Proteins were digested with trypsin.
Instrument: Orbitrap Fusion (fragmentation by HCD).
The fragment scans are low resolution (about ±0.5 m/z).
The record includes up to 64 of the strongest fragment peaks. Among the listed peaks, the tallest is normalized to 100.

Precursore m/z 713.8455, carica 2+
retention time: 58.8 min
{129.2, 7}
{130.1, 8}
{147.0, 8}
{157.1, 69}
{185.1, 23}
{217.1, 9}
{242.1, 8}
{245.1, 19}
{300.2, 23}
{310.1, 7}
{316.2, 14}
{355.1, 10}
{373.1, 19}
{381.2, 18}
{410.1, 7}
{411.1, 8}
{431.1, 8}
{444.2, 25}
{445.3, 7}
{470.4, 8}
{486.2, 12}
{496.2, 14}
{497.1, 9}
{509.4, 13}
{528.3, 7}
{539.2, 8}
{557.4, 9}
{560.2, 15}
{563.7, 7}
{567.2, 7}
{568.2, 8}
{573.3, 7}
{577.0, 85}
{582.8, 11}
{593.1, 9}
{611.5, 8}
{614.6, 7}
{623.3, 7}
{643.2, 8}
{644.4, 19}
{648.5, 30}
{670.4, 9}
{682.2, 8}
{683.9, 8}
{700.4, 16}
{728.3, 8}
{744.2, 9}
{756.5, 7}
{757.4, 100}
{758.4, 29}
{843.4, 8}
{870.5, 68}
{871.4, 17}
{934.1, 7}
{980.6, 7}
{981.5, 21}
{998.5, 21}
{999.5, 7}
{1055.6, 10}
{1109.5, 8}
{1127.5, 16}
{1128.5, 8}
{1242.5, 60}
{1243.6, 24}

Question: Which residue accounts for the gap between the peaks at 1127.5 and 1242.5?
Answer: The spacing of 115.0 matches aspartate (D), whose residue mass is 115.0.

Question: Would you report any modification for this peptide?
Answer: No, none to report.

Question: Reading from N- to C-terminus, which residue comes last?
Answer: It is lysine (K).

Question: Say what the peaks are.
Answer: 147.0 is y1+, 381.2 is y3+, 496.2 is y4+, 643.2 is y5+, 700.4 is y6+, 757.4 is y7+, 870.5 is y8+, 998.5 is y9+, 1127.5 is y10+, 1242.5 is y11+, 185.1 is b2+, 300.2 is b3+, 557.4 is b5+, 670.4 is b6+, 129.2 is y1-H2O+, 130.1 is y1-NH3+, 682.2 is y6-H2O+, 980.6 is y9-H2O+, 981.5 is y9-NH3+, 1109.5 is y10-H2O+, 411.1 is b4-H2O+, 539.2 is b5-H2O+, 157.1 is a2+, 758.4 is y7+ isotope, 871.4 is y8+ isotope, 999.5 is y9+ isotope, 1128.5 is y10+ isotope, 1243.6 is y11+ isotope

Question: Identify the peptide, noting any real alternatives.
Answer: AIDEQLGGFDSFK
Confidence in the match: secure
Close rivals: none in contention

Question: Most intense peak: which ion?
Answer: The peak at m/z 757.4 is the ion y7+, which here means the last 7 residues (GGFDSFK), charge 1+.

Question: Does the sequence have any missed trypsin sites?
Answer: Missed sites: 0.